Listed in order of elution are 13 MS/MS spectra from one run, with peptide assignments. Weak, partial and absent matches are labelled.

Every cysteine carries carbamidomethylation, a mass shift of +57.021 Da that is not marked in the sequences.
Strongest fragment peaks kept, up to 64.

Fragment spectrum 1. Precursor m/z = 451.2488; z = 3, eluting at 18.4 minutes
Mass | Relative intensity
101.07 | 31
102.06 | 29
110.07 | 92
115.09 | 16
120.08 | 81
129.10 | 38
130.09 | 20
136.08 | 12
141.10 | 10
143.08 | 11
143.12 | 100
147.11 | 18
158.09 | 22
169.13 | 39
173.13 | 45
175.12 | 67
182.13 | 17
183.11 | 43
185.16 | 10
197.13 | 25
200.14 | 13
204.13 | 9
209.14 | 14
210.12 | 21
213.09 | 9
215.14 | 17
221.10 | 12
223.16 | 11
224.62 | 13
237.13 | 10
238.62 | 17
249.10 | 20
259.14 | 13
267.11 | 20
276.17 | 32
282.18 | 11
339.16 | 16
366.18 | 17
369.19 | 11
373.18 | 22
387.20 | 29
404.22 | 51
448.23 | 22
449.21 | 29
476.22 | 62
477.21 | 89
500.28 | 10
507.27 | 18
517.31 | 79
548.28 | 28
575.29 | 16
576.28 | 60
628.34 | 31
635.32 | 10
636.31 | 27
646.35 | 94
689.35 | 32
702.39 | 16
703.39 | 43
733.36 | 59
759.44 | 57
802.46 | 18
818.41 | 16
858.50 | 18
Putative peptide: QVEHVIELQTR
Estimated probability: 99%
Mods: none | Error: -0.7 ppm | Matched intensity: 54% | Cleavages seen: 7 of 10 | Precursor neutral mass: 1350.725 Da
Annotated peaks:
m/z 101.07: a1
m/z 102.06: imm(E)
m/z 110.07: imm(H)
m/z 158.09: y1-17
m/z 175.12: y1
m/z 200.14: a2
m/z 209.14: int(HV-28)
m/z 210.12: b2-18
m/z 237.13: int(HV)
m/z 238.62: b4-18^2
m/z 249.10: int(EH-18)
m/z 259.14: y2-17
m/z 267.11: int(EH)
m/z 276.17: y2
m/z 339.16: b3-18
m/z 366.18: int(VEH)
m/z 387.20: y3-17
m/z 404.22: y3
m/z 476.22: b4-18
m/z 477.21: b4-17
m/z 500.28: y4-17
m/z 517.31: y4
m/z 575.29: b5-18
m/z 576.28: b5-17
m/z 628.34: y5-18
m/z 646.35: y5
m/z 759.44: y6
m/z 818.41: b7-17
m/z 858.50: y7

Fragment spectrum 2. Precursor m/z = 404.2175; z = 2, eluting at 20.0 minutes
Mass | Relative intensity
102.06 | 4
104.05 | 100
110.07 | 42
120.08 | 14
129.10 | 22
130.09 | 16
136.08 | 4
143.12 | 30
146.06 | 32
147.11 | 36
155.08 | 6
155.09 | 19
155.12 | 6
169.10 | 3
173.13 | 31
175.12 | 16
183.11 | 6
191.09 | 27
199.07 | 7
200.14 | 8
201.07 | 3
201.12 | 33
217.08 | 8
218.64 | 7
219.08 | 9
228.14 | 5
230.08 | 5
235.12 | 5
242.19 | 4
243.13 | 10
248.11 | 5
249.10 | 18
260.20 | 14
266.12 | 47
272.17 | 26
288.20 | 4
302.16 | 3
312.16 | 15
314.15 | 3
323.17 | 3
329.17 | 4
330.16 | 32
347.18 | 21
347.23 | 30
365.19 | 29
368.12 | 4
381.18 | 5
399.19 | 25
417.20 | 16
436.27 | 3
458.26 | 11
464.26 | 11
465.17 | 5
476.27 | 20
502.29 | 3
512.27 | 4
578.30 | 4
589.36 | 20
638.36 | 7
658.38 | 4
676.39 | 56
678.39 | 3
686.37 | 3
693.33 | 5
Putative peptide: MSLESIK
Estimated probability: 98%
Mods: none | Error: -0.4 ppm | Matched intensity: 45% | Cleavages seen: 6 of 6 | Precursor neutral mass: 806.420 Da
Annotated peaks:
m/z 102.06: imm(E)
m/z 104.05: imm(M)
m/z 129.10: y1-18
m/z 130.09: y1-17
m/z 147.11: y1
m/z 191.09: a2
m/z 201.07: b2-18
m/z 219.08: b2
m/z 242.19: y2-18
m/z 260.20: y2
m/z 312.16: int(SLE-18)
m/z 314.15: b3-18
m/z 330.16: int(SLE)
m/z 347.23: y3
m/z 417.20: int(SLES)
m/z 458.26: y4-18
m/z 476.27: y4
m/z 589.36: y5
m/z 658.38: y6-18
m/z 676.39: y6

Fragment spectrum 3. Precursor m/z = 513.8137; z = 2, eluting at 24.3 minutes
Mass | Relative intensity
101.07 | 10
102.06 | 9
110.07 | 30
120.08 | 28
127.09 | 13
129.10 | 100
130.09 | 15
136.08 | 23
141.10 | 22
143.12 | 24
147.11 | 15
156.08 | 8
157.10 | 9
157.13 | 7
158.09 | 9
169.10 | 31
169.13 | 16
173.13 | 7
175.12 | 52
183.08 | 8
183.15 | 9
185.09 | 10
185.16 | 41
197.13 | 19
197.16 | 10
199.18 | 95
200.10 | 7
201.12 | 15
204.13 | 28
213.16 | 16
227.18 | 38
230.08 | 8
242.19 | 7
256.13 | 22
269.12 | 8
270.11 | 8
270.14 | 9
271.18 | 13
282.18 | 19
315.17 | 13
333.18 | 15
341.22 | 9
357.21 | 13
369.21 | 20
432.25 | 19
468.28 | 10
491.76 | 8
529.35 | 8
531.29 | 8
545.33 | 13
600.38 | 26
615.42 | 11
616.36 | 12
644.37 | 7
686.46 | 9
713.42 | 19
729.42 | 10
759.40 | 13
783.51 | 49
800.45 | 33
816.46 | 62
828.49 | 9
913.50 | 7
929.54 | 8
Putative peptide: IISPALVEGK
Estimated probability: 99%
Mods: none | Error: +0.7 ppm | Matched intensity: 40% | Cleavages seen: 7 of 9 | Precursor neutral mass: 1025.613 Da
Annotated peaks:
m/z 102.06: imm(E)
m/z 129.10: y1-18
m/z 130.09: y1-17
m/z 147.11: y1
m/z 199.18: a2
m/z 204.13: y2
m/z 227.18: b2
m/z 256.13: int(SPA)
m/z 282.18: int(PAL)
m/z 315.17: y3-18
m/z 333.18: y3
m/z 357.21: y7^2
m/z 369.21: int(ISPA)
m/z 432.25: y4
m/z 545.33: y5
m/z 713.42: y7
m/z 800.45: y8

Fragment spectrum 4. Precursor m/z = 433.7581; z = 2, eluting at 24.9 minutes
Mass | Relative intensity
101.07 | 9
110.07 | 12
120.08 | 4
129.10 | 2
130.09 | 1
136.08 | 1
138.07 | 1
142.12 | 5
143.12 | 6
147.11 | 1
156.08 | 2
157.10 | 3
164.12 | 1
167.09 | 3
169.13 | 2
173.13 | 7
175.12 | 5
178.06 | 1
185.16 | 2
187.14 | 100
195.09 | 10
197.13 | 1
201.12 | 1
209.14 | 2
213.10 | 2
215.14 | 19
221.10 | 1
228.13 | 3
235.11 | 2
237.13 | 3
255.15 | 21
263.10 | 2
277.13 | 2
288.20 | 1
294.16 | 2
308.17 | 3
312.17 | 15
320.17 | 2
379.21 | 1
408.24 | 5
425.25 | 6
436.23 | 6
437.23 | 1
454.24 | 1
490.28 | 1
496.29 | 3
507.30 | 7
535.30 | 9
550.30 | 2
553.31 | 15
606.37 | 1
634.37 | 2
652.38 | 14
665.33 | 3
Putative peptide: TIVGALGHV
Estimated probability: 95%
Mods: none | Error: -0.6 ppm | Matched intensity: 69% | Cleavages seen: 6 of 8 | Precursor neutral mass: 865.502 Da
Annotated peaks:
m/z 110.07: imm(H)
m/z 129.10: int(VG-28)
m/z 157.10: int(VG)
m/z 167.09: int(GH-28)
m/z 187.14: a2
m/z 195.09: int(GH)
m/z 197.13: b2-18
m/z 215.14: b2
m/z 228.13: int(VGA)
m/z 237.13: y2-18
m/z 255.15: y2
m/z 294.16: y3-18
m/z 308.17: int(LGH)
m/z 312.17: y3
m/z 379.21: int(ALGH)
m/z 425.25: y4
m/z 496.29: y5
m/z 553.31: y6
m/z 652.38: y7

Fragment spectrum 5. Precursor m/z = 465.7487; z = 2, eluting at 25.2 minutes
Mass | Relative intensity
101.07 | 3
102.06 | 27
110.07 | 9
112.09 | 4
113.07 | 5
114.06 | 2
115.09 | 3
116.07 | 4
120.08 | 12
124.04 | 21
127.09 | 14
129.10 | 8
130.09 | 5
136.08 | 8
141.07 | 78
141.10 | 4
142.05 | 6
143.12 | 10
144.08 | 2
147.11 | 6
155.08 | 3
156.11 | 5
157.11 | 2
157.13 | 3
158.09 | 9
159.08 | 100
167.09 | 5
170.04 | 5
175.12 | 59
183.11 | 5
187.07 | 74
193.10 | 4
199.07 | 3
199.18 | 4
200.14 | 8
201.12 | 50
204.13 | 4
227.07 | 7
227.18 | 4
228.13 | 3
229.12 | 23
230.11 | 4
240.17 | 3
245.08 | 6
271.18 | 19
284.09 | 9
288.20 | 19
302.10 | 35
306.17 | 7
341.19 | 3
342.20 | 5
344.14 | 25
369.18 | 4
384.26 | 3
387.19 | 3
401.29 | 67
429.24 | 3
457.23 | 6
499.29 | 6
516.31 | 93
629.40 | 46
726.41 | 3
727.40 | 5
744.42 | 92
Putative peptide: GEDIDILR
Estimated probability: 98%
Mods: none | Error: +1.1 ppm | Matched intensity: 75% | Cleavages seen: 6 of 7 | Precursor neutral mass: 929.483 Da
Annotated peaks:
m/z 102.06: imm(E)
m/z 112.09: imm(R-17)
m/z 157.11: y1-18
m/z 158.09: y1-17
m/z 159.08: a2
m/z 175.12: y1
m/z 187.07: b2
m/z 199.18: int(IL-28)
m/z 201.12: int(DI-28)
m/z 227.07: int(ED-18)
m/z 227.18: int(IL)
m/z 229.12: int(DI)
m/z 245.08: int(ED)
m/z 271.18: y2-17
m/z 284.09: b3-18
m/z 288.20: y2
m/z 302.10: b3
m/z 342.20: int(IDI)
m/z 344.14: int(DID)
m/z 384.26: y3-17
m/z 401.29: y3
m/z 457.23: prec-17^2
m/z 499.29: y4-17
m/z 516.31: y4
m/z 629.40: y5
m/z 726.41: y6-18
m/z 727.40: y6-17
m/z 744.42: y6

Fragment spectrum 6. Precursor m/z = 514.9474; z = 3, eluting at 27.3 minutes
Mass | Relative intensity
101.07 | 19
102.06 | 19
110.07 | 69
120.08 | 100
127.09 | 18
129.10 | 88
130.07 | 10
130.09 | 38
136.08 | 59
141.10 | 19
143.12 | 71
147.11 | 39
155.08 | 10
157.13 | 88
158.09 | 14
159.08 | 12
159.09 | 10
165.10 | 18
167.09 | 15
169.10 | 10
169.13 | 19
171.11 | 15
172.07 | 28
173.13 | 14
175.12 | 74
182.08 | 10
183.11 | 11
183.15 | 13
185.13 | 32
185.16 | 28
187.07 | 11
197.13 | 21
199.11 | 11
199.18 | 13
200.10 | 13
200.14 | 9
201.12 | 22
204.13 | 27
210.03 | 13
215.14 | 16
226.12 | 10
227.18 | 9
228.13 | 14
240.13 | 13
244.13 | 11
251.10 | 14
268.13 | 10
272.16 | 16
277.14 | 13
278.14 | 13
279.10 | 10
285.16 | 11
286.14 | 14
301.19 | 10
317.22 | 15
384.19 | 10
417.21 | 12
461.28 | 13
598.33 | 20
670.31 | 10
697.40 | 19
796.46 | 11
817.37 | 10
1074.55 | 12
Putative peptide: ALNGIDYVVHAAATK
Estimated probability: 98%
Mods: none | Error: +0.1 ppm | Matched intensity: 38% | Cleavages seen: 7 of 14 | Precursor neutral mass: 1541.820 Da
Annotated peaks:
m/z 110.07: imm(H)
m/z 129.10: y1-18
m/z 130.09: y1-17
m/z 136.08: imm(Y)
m/z 147.11: y1
m/z 157.13: a2
m/z 185.13: b2
m/z 226.12: int(AAT-18)
m/z 244.13: int(AAT)
m/z 285.16: int(LNG)
m/z 286.14: int(GID)
m/z 301.19: y3-18
m/z 461.28: y5
m/z 598.33: y6
m/z 697.40: y7
m/z 796.46: y8
m/z 1074.55: y10

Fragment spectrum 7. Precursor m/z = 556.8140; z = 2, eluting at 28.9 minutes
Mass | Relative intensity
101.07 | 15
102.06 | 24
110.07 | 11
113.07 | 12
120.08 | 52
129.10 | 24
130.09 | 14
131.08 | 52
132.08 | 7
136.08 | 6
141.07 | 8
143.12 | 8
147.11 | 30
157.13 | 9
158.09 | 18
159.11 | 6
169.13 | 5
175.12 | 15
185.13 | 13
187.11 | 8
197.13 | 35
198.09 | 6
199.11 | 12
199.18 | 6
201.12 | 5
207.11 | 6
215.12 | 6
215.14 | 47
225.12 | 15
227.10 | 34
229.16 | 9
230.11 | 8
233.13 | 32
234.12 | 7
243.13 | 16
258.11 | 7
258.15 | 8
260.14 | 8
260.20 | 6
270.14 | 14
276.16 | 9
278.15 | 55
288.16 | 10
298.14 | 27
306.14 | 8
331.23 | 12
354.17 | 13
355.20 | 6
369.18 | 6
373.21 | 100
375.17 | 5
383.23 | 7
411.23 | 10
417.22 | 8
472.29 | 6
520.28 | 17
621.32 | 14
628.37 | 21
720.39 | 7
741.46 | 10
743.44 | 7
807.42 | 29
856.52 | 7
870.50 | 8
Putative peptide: ELELAPEALK
Estimated probability: 90%
Mods: none | Error: +0.9 ppm | Matched intensity: 28% | Cleavages seen: 6 of 9 | Precursor neutral mass: 1111.613 Da
Annotated peaks:
m/z 102.06: a1
m/z 129.10: y1-18
m/z 130.09: y1-17
m/z 147.11: y1
m/z 215.14: a2
m/z 225.12: b2-18
m/z 243.13: b2
m/z 260.20: y2
m/z 298.14: int(APE)
m/z 331.23: y3
m/z 354.17: b3-18
m/z 369.18: int(APEA)
m/z 411.23: int(ELAP)
m/z 628.37: y6
m/z 741.46: y7
m/z 870.50: y8

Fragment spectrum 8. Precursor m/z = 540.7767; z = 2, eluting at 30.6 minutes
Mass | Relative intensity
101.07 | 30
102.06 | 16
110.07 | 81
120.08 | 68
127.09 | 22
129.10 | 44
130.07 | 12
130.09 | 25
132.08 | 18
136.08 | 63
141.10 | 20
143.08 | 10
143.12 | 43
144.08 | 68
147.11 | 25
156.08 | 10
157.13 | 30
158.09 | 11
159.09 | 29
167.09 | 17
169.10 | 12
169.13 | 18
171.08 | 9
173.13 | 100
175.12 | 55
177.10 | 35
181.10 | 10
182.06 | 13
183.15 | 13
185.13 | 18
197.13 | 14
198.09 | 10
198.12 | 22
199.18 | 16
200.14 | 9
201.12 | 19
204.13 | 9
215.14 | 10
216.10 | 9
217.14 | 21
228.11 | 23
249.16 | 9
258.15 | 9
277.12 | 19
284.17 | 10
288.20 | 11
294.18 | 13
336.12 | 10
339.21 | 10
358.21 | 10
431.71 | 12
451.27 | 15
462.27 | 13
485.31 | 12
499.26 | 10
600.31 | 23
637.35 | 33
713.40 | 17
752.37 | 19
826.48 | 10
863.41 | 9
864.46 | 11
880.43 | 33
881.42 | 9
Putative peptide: SIQDWYLR
Estimated probability: 95%
Mods: none | Error: -1.1 ppm | Matched intensity: 31% | Cleavages seen: 6 of 7 | Precursor neutral mass: 1079.539 Da
Annotated peaks:
m/z 101.07: imm(Q)
m/z 136.08: imm(Y)
m/z 158.09: y1-17
m/z 159.09: imm(W)
m/z 173.13: a2
m/z 175.12: y1
m/z 201.12: b2
m/z 288.20: y2
m/z 431.71: y6-18^2
m/z 451.27: y3
m/z 637.35: y4
m/z 752.37: y5
m/z 863.41: y6-17
m/z 880.43: y6

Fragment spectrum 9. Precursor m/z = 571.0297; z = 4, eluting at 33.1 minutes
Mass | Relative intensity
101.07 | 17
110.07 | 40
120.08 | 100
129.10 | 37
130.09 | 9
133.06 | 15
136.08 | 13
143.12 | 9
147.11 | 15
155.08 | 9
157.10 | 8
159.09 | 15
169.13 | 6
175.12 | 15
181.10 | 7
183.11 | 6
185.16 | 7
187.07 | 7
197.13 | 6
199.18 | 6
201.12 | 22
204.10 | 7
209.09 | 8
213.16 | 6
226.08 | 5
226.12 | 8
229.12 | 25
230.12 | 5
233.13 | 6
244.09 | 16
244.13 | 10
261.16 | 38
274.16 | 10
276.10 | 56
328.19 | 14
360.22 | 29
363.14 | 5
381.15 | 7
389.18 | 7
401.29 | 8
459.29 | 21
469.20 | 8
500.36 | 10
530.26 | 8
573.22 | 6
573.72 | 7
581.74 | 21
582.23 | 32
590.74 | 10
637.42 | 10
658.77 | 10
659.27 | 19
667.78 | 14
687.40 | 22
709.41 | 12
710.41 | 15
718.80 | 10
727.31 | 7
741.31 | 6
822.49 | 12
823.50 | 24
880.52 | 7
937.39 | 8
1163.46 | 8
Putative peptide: QDHNGFTHQDPGFLDLVVNK
Estimated probability: 99%
Mods: none | Error: -1.2 ppm | Matched intensity: 63% | Cleavages seen: 11 of 19 | Precursor neutral mass: 2280.090 Da
Annotated peaks:
m/z 101.07: a1
m/z 110.07: imm(H)
m/z 120.08: imm(F)
m/z 129.10: y1-18
m/z 130.09: y1-17
m/z 147.11: y1
m/z 155.08: int(PG)
m/z 185.16: int(LV-28)
m/z 201.12: int(LD-28)
m/z 213.16: int(LV)
m/z 226.08: b2-18
m/z 229.12: int(LD)
m/z 244.09: b2
m/z 244.13: y2-17
m/z 261.16: y2
m/z 328.19: int(DLV)
m/z 360.22: y3
m/z 363.14: b3-18
m/z 381.15: b3
m/z 459.29: y4
m/z 469.20: b8^2
m/z 530.26: int(PGFLD)
m/z 581.74: b10-18^2
m/z 582.23: b10-17^2
m/z 590.74: b10^2
m/z 658.77: b12-18^2
m/z 659.27: b12-17^2
m/z 667.78: b12^2
m/z 687.40: y6
m/z 741.31: b13^2
m/z 937.39: b8
m/z 1163.46: b10-17

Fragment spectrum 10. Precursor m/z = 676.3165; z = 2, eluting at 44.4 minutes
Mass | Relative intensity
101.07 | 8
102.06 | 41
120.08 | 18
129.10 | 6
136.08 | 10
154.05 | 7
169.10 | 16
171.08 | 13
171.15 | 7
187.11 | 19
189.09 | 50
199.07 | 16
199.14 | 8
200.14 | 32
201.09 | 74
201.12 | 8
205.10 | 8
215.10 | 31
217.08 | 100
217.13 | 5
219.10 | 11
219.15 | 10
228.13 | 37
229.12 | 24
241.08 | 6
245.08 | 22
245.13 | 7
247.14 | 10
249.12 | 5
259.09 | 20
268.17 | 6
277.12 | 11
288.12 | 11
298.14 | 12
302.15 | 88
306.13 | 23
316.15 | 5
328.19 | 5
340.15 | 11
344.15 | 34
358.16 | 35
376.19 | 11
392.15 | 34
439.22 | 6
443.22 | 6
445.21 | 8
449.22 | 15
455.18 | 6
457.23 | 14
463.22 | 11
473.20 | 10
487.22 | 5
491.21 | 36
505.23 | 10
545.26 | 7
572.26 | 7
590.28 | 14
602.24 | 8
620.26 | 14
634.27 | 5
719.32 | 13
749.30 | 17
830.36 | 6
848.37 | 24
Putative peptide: VDEFVEEVVSEA
Estimated probability: 99%
Mods: none | Error: -0.5 ppm | Matched intensity: 42% | Cleavages seen: 8 of 11 | Precursor neutral mass: 1350.618 Da
Annotated peaks:
m/z 102.06: imm(E)
m/z 120.08: imm(F)
m/z 187.11: a2
m/z 201.09: y2-18
m/z 215.10: b2
m/z 219.10: y2
m/z 288.12: y3-18
m/z 306.13: y3
m/z 316.15: a3
m/z 328.19: int(EVV)
m/z 340.15: int(VEE-18)
m/z 344.15: b3
m/z 358.16: int(VEE)
m/z 376.19: int(EFV)
m/z 392.15: int(DEF)
m/z 457.23: int(VEEV)
m/z 463.22: a4
m/z 491.21: b4
m/z 505.23: int(EFVE)
m/z 590.28: b5
m/z 719.32: b6
m/z 830.36: b7-18
m/z 848.37: b7

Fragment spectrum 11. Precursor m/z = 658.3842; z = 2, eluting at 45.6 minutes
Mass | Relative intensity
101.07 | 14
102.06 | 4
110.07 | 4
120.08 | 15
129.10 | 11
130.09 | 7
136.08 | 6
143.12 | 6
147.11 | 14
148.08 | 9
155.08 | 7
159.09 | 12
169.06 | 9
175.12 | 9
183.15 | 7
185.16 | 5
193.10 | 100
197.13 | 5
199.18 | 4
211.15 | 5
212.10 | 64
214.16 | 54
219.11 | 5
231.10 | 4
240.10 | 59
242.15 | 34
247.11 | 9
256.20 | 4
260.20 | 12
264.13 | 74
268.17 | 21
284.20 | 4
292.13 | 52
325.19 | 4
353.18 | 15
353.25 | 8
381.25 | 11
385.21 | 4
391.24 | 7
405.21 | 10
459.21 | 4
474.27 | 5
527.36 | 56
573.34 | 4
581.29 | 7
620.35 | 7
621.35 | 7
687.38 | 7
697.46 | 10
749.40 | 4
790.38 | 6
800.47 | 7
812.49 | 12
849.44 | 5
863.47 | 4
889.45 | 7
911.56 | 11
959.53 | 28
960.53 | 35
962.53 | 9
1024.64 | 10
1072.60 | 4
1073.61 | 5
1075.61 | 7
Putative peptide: not identified
Precursor neutral mass: 1314.754 Da

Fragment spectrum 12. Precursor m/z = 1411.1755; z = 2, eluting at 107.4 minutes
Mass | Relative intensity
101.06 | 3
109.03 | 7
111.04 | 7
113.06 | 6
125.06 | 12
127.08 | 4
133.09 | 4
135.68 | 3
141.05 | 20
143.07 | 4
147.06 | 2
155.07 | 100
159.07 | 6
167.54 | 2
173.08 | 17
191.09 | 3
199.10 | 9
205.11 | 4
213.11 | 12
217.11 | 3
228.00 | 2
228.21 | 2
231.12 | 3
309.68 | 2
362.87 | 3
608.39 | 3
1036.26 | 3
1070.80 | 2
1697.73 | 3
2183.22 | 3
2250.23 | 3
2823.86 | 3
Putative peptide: unassigned
Precursor neutral mass: 2820.336 Da

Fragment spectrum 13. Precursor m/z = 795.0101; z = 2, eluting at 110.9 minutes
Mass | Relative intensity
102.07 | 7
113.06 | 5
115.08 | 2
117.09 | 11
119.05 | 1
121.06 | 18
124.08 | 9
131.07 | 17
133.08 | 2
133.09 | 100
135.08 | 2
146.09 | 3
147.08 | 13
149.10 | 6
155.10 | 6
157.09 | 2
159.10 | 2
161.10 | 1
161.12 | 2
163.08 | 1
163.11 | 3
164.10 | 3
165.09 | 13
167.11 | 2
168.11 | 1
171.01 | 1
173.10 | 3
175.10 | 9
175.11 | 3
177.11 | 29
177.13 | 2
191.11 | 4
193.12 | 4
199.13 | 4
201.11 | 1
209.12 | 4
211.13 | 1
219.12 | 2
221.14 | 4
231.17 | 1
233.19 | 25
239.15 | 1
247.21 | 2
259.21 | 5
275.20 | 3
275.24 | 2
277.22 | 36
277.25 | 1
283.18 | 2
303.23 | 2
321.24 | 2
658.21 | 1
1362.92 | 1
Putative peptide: unidentified
Precursor neutral mass: 1588.006 Da

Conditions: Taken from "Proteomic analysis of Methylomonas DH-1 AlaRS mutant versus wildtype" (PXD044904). Source organism: Methylomonas sp. Experimental condition: strain: DH-1; material: cells; medium: nitrate mineral salts medium with 20% methane. The protein sample was treated with trypsin for digestion. MS instrument: Q Exactive Plus | fragmentation: HCD.